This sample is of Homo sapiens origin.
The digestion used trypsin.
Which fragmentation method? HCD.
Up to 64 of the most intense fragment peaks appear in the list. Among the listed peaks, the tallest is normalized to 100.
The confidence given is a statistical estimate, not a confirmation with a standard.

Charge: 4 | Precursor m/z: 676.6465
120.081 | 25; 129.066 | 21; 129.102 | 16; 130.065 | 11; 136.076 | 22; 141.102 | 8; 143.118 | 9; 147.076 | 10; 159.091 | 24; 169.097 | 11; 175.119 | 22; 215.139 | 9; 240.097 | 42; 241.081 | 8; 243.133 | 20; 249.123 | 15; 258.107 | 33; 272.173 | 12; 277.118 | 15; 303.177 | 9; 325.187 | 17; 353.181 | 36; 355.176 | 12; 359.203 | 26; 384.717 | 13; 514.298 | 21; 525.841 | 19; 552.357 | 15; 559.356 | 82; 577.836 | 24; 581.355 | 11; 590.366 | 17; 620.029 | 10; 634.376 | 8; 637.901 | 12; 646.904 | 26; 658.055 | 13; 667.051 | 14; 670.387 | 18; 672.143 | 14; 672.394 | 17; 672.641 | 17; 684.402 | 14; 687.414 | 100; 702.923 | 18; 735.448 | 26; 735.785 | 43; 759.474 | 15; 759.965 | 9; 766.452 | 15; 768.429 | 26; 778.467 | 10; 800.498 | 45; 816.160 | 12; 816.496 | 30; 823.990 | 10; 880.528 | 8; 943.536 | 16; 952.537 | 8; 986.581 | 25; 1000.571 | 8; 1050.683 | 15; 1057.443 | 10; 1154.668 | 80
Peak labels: 141.102: PA-CO internal, 159.091: imm. W, 169.097: PA internal, 175.119: y1, 215.139: TL internal, 240.097: b2-H2O, 241.081: b2-NH3, 243.133: LE internal, 258.107: b2, 353.181: b3-H2O, 355.176: PAW internal, 559.356: y5, 577.836: y10++, 634.376: y11++, 670.387: y6-NH3, 672.143: precursor-H2O++++, 672.394: precursor-NH3++++, 672.641: precursor-NH3++++ isotope, 687.414: y6, 735.448: y20+++, 735.785: y20+++ isotope, 766.452: b14-H2O++, 768.429: b21+++, 778.467: y21+++, 800.498: y7, 816.160: y22+++, 816.496: y22+++ isotope, 823.990: b15++, 943.536: b17-H2O++, 952.537: b17++, 986.581: y8, 1000.571: b18-NH3++, 1154.668: y10
Interpretation: EQLEPVRAKVTGKIPAWLQGTLLR
Confidence: high
Other contenders: none in contention
PTMs: none | Monoisotopic mass: 2702.5596 Da | Precursor mass error: -1.0 ppm | Share of listed intensity explained: 65% | Cleavages seen: 12 of 23 | Organism: Homo sapiens | Order taken from the database: E1-Q2, P5-K13, G20-T21